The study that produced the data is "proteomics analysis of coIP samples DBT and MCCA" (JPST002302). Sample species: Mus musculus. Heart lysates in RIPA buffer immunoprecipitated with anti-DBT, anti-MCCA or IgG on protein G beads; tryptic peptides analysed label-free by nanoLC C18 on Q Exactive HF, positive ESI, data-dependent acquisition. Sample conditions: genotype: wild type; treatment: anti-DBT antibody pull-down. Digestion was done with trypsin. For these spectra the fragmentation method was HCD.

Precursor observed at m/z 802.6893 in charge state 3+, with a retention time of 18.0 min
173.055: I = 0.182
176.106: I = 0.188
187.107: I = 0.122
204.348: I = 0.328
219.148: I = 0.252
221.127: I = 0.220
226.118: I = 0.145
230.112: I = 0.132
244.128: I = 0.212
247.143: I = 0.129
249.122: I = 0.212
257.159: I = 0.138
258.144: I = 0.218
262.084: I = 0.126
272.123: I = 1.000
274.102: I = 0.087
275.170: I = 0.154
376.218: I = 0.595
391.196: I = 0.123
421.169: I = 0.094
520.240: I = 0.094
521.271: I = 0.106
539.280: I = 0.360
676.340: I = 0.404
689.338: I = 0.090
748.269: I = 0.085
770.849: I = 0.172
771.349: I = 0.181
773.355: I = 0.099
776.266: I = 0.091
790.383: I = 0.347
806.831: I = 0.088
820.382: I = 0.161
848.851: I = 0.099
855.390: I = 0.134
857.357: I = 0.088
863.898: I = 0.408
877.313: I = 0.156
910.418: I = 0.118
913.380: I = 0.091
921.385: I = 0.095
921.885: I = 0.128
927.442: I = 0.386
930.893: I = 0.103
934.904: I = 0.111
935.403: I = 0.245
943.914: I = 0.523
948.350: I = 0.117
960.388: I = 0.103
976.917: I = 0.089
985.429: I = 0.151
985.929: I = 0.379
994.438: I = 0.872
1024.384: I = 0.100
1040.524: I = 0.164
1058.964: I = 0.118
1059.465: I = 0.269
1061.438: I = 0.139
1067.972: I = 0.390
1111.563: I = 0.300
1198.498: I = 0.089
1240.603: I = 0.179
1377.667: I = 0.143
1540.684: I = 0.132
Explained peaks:
y_2: 275.170
y_3: 376.218
y_4: 539.280
y_5: 676.340
y_6: 790.383
y_7: 927.442
y_8: 1040.524
y_9: 1111.563
y_10: 1240.603
y_11: 1377.667
y_11++: 689.338
y_12: 1540.684
y_12++: 770.849
y_13++: 820.382
y_14++: 863.898
y_15++: 943.914
y_16++: 994.438
y_17++: 1067.972
b_2: 173.055
b_3: 272.123
b_5: 520.240
y_2-H2O: 257.159
y_2-NH3: 258.144
y_4-H2O: 521.271
y_6-NH3: 773.355
y_7-NH3: 910.418
y_14-NH3++: 855.390
y_15-H2O++: 934.904
y_15-NH3++: 935.403
y_16-H2O++: 985.429
y_16-NH3++: 985.929
y_17-H2O++: 1058.964
y_17-NH3++: 1059.465
b_15-NH3++: 857.357
a_3: 244.128
int. SV: 187.107
int. VF-CO: 219.148
int. FT-CO: 221.127
int. TQ: 230.112
int. VF: 247.143
int. FT: 249.122
int. TC(cam): 262.084
y_12++ iso1: 771.349
Proposed peptide: GDVFTC(cam)SVM(diox)HEALHNHYTQK
Assignment confidence: good
Mass error: -2.8 ppm | Cleavages seen: 17 of 19 | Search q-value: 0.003 | Neutral mass: 2405.046 Da | Stretches of unproven order: G1-D2, Q19-K20